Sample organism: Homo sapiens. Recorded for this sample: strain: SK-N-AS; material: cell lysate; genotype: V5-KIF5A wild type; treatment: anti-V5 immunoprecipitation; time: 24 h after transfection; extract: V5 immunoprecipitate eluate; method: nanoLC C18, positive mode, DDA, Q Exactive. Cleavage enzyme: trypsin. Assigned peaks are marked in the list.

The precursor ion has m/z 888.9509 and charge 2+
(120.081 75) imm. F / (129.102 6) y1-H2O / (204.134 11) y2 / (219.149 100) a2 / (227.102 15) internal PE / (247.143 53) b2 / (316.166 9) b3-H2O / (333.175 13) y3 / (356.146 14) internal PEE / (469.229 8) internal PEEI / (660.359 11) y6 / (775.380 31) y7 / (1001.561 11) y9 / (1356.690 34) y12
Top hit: FVSSPEEILDVIDEGK (90%)
Elemental formula: C79H125N17O29
Calculated monoisotopic mass: 1775.8829 Da
Precursor mass error: +2.4 ppm
Matched intensity: 100%
Cleavages seen: 7 of 15
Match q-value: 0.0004
Taxon: Homo sapiens
Stretches of unproven order: F1-V2, P5-E7, V11-D13, G15-K16